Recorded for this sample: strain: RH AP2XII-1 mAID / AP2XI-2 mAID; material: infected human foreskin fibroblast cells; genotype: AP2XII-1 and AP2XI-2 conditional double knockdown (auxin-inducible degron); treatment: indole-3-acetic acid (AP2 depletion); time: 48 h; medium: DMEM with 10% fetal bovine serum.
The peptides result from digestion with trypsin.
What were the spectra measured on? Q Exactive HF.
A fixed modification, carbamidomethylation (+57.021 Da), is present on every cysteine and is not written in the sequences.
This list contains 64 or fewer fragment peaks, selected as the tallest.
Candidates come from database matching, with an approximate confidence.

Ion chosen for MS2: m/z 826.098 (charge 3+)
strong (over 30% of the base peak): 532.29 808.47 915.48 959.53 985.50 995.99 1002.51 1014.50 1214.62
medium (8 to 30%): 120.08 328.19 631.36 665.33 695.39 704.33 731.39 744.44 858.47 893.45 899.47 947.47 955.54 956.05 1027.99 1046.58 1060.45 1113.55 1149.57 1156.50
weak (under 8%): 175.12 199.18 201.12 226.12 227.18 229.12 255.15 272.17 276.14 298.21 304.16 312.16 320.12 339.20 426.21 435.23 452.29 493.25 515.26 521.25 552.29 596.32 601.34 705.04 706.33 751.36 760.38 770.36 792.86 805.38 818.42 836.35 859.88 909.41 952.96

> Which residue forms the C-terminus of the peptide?
Lysine (K)

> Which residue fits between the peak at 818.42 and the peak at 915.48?
A difference of 97.06 is observed; it matches proline (P), residue mass 97.05.

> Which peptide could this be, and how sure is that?
- RGPDGLVLFSGDIFSPSPLSEASK - 0.99

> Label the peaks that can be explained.
120.08 immonium F; 201.12 LS internal; 229.12 DI internal; 426.21 b4+; 493.25 y10-NH3++; 521.25 y5+; 596.32 b6+; 695.39 b7+; 731.39 y7+; 808.47 b8+; 818.42 y8+; 915.48 y9+; 955.54 b9+; 985.50 y10-NH3+; 1002.51 y10+; 1113.55 b22-NH3++; 1149.57 y11+; 1214.62 b12+